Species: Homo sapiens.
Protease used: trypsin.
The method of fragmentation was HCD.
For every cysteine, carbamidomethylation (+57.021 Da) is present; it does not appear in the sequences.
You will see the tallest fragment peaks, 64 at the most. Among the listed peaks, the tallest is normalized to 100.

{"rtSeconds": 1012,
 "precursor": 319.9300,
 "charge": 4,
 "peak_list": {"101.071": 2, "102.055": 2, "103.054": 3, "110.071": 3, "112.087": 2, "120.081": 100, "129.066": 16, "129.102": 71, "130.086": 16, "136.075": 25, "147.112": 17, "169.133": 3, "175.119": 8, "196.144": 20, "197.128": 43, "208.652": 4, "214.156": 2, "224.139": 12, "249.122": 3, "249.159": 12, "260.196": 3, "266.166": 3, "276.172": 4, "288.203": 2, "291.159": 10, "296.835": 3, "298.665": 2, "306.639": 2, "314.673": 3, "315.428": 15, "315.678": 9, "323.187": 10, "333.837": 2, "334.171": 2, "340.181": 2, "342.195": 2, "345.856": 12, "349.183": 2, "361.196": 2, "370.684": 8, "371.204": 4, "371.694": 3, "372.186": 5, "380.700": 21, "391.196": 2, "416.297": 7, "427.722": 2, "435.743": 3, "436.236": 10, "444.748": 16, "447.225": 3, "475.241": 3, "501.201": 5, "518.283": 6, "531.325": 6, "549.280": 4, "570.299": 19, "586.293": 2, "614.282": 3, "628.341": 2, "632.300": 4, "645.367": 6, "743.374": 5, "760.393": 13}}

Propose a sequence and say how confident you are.
QIFKDNDRLK
Confidence: confident, 99%

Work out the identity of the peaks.
147.112  y1
260.196  y2
416.297  y3
208.652  y3 2+
531.325  y4
266.166  y4 2+
645.367  y5
323.187  y5 2+
760.393  y6
380.700  y6 2+
444.748  y7 2+
296.835  y7 3+
518.283  y8 2+
345.856  y8 3+
129.102  y1-H2O
130.086  y1-NH3
628.341  y5-NH3
314.673  y5-NH3 2+
371.694  y6-H2O 2+
435.743  y7-H2O 2+
436.236  y7-NH3 2+
224.139  b2-H2O
371.204  b3-H2O
101.071  a1
214.156  a2
315.428  p-H2O 4+
276.172  internal FK
391.196  internal FKD
501.201  internal DNDR
112.087  imm R-NH3
120.081  imm F
315.678  p-H2O 4+ M+1

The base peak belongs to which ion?
The ion at m/z 120.081 is imm F, corresponding to the immonium ion of phenylalanine.

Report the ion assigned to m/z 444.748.
What appears at m/z 444.748 is y7 2+, namely the last 7 residues (KDNDRLK), charge 2+.

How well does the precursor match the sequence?
Calculated m/z: 319.9307; error: -2.1 ppm.